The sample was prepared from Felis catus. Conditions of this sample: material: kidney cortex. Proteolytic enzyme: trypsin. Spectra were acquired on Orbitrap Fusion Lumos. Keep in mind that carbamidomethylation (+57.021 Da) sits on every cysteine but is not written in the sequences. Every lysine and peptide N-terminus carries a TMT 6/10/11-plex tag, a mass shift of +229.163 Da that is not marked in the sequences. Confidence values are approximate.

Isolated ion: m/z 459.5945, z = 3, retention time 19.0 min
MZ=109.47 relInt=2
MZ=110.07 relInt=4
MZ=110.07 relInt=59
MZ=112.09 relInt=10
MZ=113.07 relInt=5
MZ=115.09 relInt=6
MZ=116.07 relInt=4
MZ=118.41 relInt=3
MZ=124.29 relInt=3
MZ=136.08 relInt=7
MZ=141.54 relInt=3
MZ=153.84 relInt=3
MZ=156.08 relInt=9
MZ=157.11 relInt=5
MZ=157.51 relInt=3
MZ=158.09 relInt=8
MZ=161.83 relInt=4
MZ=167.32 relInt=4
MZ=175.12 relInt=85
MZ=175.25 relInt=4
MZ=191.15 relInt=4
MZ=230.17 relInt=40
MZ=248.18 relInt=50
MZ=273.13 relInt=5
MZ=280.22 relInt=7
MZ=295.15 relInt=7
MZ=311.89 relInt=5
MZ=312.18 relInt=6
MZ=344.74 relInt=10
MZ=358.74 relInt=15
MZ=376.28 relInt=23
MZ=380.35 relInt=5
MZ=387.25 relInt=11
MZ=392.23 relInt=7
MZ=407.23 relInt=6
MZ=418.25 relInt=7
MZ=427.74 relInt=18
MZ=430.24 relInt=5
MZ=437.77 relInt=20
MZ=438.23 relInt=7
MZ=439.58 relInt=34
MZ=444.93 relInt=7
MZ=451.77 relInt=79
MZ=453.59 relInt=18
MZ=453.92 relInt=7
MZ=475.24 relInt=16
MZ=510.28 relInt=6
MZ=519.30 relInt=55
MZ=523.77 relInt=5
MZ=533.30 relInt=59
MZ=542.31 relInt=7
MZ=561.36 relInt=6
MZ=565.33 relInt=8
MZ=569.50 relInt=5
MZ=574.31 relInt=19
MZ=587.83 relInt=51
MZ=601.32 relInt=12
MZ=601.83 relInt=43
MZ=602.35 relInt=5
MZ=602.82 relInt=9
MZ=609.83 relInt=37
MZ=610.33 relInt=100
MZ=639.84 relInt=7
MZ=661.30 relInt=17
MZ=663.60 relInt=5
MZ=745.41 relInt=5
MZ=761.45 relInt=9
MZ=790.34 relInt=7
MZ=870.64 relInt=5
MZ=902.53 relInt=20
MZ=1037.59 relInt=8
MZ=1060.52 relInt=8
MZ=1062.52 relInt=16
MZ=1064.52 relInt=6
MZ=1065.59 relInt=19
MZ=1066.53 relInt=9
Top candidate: KEGEYHR (near certain, 99%)
Chemical formula: C55[13C]8H99N15[15N]2O17; Calculated mass: 1375.7614 Da; Error: +0.2 ppm; Share of listed intensity explained: 45%; Bonds covered: 6 of 6; Organism: Felis catus; Neutral mass: 1375.762 Da
Peaks accounted for: y1 175.12; y2 312.18; y3 475.24; y5 661.30; y6 790.34; b2++ 358.74; b3++ 387.25; b4 902.53; b4++ 451.77; b5 1065.59; b5++ 533.30; b6++ 601.83; y1-H2O 157.11; y1-NH3 158.09; y2-NH3 295.15; a5 1037.59; precursor-H2O+++ 453.59; precursor-NH3+++ 453.92; immonium H 110.07; immonium R-NH3 112.09; immonium Y 136.08; intact tag 230.17